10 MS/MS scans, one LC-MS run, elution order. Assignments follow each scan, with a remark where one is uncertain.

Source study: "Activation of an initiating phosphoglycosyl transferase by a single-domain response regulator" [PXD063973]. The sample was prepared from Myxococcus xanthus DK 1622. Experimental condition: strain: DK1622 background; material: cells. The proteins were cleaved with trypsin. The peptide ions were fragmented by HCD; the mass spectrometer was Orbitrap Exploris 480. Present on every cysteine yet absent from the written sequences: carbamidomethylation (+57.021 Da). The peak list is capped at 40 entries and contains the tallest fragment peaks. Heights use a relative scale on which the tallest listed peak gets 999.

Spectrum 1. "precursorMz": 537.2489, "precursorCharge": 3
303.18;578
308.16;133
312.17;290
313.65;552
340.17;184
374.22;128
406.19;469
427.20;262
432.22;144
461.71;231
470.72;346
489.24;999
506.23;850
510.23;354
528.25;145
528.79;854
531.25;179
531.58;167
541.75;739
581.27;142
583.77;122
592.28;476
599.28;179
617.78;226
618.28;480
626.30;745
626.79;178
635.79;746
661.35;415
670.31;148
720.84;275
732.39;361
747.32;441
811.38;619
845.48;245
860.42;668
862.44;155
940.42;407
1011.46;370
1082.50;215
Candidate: unassigned
Measured neutral mass: 1608.725 Da

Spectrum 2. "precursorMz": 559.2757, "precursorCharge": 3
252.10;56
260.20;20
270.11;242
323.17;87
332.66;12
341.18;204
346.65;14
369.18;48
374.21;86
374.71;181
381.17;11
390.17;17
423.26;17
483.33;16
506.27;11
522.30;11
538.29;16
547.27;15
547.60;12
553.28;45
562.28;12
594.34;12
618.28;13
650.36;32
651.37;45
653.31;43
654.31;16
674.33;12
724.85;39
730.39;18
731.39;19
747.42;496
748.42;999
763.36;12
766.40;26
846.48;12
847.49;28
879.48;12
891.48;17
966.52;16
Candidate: QVTEDHSLLN[Deamidated]DYLK
Certainty: fairly confident, 90%
Other candidates: none
Modifications: deamidation on N10; Calculated monoisotopic mass: 1674.8101 Da; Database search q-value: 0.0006; Source protein: Protein phosphatase 1 (pph1, Q1DAQ0); Taxon: Myxococcus xanthus; Measured neutral mass: 1674.805 Da; Order not shown by the fragments: Q1-V2, E4-H6, L13-K14
Peaks accounted for: {"260.20": "y2", "423.26": "y3", "538.29": "y4", "653.31": "y5", "766.40": "y6", "879.48": "y7", "966.52": "y8", "674.33": "y11 2+", "724.85": "y12 2+", "346.65": "b6-H2O 2+", "390.17": "b7-H2O 2+", "618.28": "b11-H2O 2+", "553.28": "p-H2O 3+"}

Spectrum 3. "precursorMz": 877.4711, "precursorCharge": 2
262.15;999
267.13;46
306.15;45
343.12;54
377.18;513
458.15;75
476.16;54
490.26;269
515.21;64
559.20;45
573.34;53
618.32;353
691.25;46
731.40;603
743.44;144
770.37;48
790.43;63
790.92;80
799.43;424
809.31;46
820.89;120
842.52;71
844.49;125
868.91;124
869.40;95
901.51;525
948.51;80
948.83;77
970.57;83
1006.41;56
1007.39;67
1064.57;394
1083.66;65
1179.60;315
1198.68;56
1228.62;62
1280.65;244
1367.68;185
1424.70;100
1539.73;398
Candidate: GVPSNTDLQVGLAAGGGLK
Certainty: fairly confident, 85%
Other candidates: none
Modifications: none; Calculated monoisotopic mass: 1752.9370 Da; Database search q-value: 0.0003; Source protein: Uncharacterized protein (MXAN_7212, Q1CW98); Taxon: Myxococcus xanthus; Measured neutral mass: 1752.928 Da; Termini: one end was not made by the enzyme; Order not shown by the fragments: G1-V2, P3-T6, G11-L12, A13-K19
Peaks accounted for: {"573.34": "y7", "743.44": "y9", "842.52": "y10", "970.57": "y11", "1083.66": "y12", "1198.68": "y13", "799.43": "y17 2+", "790.43": "y17-H2O 2+", "790.92": "y17-NH3 2+"}

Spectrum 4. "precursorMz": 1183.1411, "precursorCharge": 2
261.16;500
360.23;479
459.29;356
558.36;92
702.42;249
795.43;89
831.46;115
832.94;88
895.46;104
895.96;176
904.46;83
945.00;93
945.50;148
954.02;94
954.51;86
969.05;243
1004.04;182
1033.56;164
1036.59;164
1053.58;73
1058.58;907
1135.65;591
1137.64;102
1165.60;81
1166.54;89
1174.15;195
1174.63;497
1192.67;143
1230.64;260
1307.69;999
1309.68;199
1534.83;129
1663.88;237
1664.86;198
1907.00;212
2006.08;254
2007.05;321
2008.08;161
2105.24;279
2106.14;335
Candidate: AVEEPLRQIVGN[Deamidated]GGLEGSVVVNK
Certainty: confident, 99%
Other candidates: none
Modifications: deamidation on N12; Calculated monoisotopic mass: 2364.2649 Da; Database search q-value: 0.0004; Source protein: Chaperonin GroEL 2 (groEL2, Q1D2S1); Taxon: Myxococcus xanthus; Measured neutral mass: 2364.268 Da; Order not shown by the fragments: A1-E3, P5-R7, Q8-I9, G13-L15, G17-S18, N22-K23
Peaks accounted for: {"261.16": "y2", "360.23": "y3", "459.29": "y4", "558.36": "y5", "702.42": "y7", "831.46": "y8", "1058.58": "y11", "1230.64": "y13", "969.05": "y19 2+", "1033.56": "y20 2+", "795.43": "b7", "1036.59": "b9", "1135.65": "b10", "1192.67": "b11", "1307.69": "b12", "1534.83": "b15", "1663.88": "b16", "904.46": "b18 2+", "1907.00": "b19", "2006.08": "b20", "895.46": "b18-H2O 2+", "895.96": "b18-NH3 2+", "945.00": "b19-H2O 2+", "945.50": "b19-NH3 2+", "1174.15": "p-H2O 2+", "1174.63": "p-NH3 2+"}

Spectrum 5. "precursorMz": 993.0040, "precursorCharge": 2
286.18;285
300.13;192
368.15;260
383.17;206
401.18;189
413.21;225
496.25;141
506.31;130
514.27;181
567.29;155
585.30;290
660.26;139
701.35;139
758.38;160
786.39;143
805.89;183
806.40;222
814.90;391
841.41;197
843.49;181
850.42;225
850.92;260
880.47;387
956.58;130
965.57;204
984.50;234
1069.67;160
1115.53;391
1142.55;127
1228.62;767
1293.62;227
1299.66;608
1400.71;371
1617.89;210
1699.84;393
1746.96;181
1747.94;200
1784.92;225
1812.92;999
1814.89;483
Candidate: SSDAEELRNILATGGGGALPG
Certainty: fairly confident, 90%
Other candidates: none
Modifications: none; Calculated monoisotopic mass: 1983.9861 Da; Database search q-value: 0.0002; Measured neutral mass: 1983.993 Da; Termini: one end was not made by the enzyme; Order not shown by the fragments: S1-I10, P20-G21
Peaks accounted for: {"286.18": "y3", "585.30": "y8", "1115.53": "b10", "1228.62": "b11", "1299.66": "b12", "1400.71": "b13", "786.39": "b16 2+", "814.90": "b17 2+", "1699.84": "b18", "850.42": "b18 2+", "1812.92": "b19", "805.89": "b17-H2O 2+", "841.41": "b18-H2O 2+", "1784.92": "a19", "984.50": "p-NH3 2+", "850.92": "b18 2+ isotope"}

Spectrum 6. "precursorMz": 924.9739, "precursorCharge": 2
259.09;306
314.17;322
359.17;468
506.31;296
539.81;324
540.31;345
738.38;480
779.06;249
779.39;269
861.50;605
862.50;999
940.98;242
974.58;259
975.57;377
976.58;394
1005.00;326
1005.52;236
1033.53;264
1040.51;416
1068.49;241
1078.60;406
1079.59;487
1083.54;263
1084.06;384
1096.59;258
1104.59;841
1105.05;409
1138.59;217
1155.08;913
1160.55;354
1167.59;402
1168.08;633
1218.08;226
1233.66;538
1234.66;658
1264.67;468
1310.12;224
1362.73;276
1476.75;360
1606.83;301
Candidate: EELNQEEIGNALFLAR at M+3
Certainty: leaning, 65%
Other candidates: EELNQEEIGN[Deamidated]ALFLAR at M+2 - doubtful, 10%
The 1 Da shift has two readings: isotope or deamidation.
Measured neutral mass: 1847.933 Da (M+3 peak)
Peaks accounted for, taking the likeliest candidate: {"506.31": "y4", "861.50": "y8", "974.58": "y9", "259.09": "b2", "862.50": "y8 isotope"}

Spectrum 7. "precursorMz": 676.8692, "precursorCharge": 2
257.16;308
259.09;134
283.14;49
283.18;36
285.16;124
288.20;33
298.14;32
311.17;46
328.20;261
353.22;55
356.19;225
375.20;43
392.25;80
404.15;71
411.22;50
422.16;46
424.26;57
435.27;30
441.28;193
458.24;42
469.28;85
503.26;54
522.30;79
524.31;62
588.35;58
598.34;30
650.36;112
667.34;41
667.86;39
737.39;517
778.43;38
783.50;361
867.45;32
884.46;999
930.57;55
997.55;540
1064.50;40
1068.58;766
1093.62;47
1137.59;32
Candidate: GGGIALFSQSFIR
Certainty: confident, 99%
Other candidates: none
Modifications: none; Calculated monoisotopic mass: 1351.7248 Da; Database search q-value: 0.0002; Source protein: 2-oxoadipate dioxygenase/decarboxylase (MXAN_0331, Q1DFG8); Taxon: Myxococcus xanthus; Measured neutral mass: 1351.724 Da; Termini: one end was not made by the enzyme; Order not shown by the fragments: G1-I4, I12-R13
Peaks accounted for: {"288.20": "y2", "435.27": "y3", "522.30": "y4", "650.36": "y5", "737.39": "y6", "884.46": "y7", "997.55": "y8", "1068.58": "y9", "285.16": "b4", "356.19": "b5", "469.28": "b6", "598.34": "b7-H2O", "257.16": "a4", "328.20": "a5", "441.28": "a6", "667.86": "p-H2O 2+"}

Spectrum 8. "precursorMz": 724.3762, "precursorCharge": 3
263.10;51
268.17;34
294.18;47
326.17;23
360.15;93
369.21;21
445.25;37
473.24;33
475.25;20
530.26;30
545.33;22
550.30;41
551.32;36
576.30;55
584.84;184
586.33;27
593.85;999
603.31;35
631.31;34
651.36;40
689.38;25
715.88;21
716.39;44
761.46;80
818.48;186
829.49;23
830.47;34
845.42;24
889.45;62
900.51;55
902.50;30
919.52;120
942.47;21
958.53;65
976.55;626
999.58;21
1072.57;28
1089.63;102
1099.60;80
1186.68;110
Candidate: FANNEIGVVQPIAEIGALCR
Certainty: tentative, 60%
Other candidates: none
Measured neutral mass: 2170.107 Da
Peaks accounted for: {"576.30": "y5", "689.38": "y6", "889.45": "y8", "1099.60": "y10", "550.30": "y10 2+", "845.42": "b8"}

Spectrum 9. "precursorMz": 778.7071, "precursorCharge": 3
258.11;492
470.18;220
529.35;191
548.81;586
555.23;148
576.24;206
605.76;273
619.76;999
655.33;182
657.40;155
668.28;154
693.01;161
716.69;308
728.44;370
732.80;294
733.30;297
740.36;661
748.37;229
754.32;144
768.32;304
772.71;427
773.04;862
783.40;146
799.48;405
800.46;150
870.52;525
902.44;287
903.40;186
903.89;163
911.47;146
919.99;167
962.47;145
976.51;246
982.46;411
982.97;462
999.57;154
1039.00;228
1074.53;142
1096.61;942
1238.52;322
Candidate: DAALCQLELGEPEAAAQLLQR with a calcium ion in place of two protons (+37.947 Da); the site is not settled
Certainty: fairly confident, 90%
Other candidates: none
Source protein: Tetratricopeptide repeat protein (MXAN_3218, Q1D7F6); Taxon: Myxococcus xanthus; Measured neutral mass: 2333.099 Da
Peaks accounted for: {"529.35": "y4", "657.40": "y5", "728.44": "y6", "799.48": "y7", "870.52": "y8", "999.57": "y9", "1096.61": "y10", "548.81": "y10 2+", "902.44": "y16 2+", "982.46": "y17 2+", "1039.00": "y18 2+", "693.01": "y18 3+", "1074.53": "y19 2+", "716.69": "y19 3+", "740.36": "y20 3+", "258.11": "b3", "1238.52": "b11", "772.71": "p-H2O 3+", "773.04": "p-NH3 3+"}

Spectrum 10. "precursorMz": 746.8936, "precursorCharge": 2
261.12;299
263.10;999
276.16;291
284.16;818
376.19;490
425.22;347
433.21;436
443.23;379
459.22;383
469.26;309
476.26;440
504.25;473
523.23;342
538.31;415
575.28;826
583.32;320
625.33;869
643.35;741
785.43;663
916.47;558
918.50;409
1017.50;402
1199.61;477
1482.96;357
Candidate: FDIGAAPIMTLSLSG
Certainty: fairly confident, 90%
Other candidates: none
Modifications: none; Calculated monoisotopic mass: 1491.7643 Da; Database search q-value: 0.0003; Source protein: RND transporter, hydrophobe/amphiphile efflux-1 (HAE1) family (MXAN_2967, Q1D847); Taxon: Myxococcus xanthus; Measured neutral mass: 1491.773 Da; Termini: one end was not made by the enzyme; Order not shown by the fragments: F1-D2, P7-I8, L11-S12, L13-G15
Peaks accounted for: {"276.16": "y3", "918.50": "y9", "263.10": "b2", "376.19": "b3", "433.21": "b4", "504.25": "b5", "575.28": "b6", "785.43": "b8", "916.47": "b9", "1017.50": "b10", "1199.61": "b12-H2O", "643.35": "int(PIMTLS)"}